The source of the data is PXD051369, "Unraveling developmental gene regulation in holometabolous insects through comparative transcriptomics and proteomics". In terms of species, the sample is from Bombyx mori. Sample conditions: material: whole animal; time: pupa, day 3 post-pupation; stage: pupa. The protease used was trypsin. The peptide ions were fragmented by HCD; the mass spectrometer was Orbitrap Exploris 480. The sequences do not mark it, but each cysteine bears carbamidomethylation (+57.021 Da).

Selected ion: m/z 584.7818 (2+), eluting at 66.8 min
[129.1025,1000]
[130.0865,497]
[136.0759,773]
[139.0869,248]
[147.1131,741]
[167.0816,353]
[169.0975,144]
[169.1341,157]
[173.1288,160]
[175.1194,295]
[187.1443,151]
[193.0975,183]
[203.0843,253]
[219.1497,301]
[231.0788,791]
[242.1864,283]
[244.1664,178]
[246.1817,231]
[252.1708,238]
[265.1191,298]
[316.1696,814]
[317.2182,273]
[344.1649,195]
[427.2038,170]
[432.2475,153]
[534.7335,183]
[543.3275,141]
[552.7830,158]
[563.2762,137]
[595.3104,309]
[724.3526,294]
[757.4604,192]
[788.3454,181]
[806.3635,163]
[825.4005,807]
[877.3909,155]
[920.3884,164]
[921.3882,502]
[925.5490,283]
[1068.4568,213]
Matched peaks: 147.11 y1 +K; 246.18 y2 +V; 317.22 y3 +A; 432.25 y4 +D; 595.31 y5 +Y; 724.35 y6 +E; 825.40 y7 +T; 231.08 b2 +(+26.02)-M(+15.99)G; 344.16 b3 +L; 129.10 y1-H2O; 130.09 y1-NH3; 167.08 b2-CH4SO; 427.20 b4-H2O; 788.35 b7-CH4SO; 203.08 a2; 316.17 a3; 552.78 precursor-CH4SO 2+; 136.08 imm(Y)
Putative IDs:
1. (+26.02)-M(+15.99)GLTEYDAVK (probable, 85%)
2. anything else (unlikely, 15%)
PTMs: an acetaldehyde adduct on the N-terminus and oxidation on M1; Mass error: +0.7 ppm; Intensity explained: 63%; Cleavages seen: 8 of 9; Precursor neutral mass: 1167.549 Da; Residues the ladder does not order: M1-G2